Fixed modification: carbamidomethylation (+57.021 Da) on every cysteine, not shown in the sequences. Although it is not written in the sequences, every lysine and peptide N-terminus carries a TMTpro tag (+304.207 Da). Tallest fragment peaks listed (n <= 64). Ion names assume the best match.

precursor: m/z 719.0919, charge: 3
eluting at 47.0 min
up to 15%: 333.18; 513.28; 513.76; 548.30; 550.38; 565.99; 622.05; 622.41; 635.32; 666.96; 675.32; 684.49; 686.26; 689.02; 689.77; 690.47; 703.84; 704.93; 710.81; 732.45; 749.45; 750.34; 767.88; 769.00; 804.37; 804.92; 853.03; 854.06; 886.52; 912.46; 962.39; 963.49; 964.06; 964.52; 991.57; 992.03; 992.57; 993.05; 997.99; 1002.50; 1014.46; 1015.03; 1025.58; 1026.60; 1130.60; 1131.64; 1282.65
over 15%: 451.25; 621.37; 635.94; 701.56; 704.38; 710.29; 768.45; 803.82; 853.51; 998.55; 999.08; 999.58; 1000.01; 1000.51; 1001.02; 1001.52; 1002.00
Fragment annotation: 451.25 [y1], 550.38 [y2], 621.37 [y3], 749.45 [y4], 886.52 [y5], 1130.60 [y7], 565.99 [y7²⁺], 1025.58 [b3], 513.28 [b3²⁺], 635.32 [b5²⁺], 704.38 [b6²⁺], 767.88 [b7²⁺], 803.82 [b8²⁺], 853.03 [b9²⁺], 732.45 [y4-NH3], 750.34 [y4 M+1], 1026.60 [b3 M+1], 1131.64 [y7 M+1]
Best hit: CKQPFHQAVK
Probability correct: 90%
PTMs: only the fixed ones
Elemental formula: C79[13C]21H162N20[15N]6O23S
Monoisotopic mass: 2154.2553 Da
Error: -0.7 ppm
Share of listed intensity explained: 22%
Cleavages seen: 6 of 9
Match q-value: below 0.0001
Observed mass: 2154.254 Da
Residues the ladder does not order: C1-Q3, P4-F5

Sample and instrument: The sample under study is from Streptomyces formicae. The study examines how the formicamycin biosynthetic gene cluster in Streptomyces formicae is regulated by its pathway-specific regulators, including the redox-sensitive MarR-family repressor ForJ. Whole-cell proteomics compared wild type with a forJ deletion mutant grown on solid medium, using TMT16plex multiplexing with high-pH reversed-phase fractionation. The sample was digested using trypsin. Instrument: Orbitrap Eclipse (fragmentation by CID). Fragment tolerance: 0.5 m/z.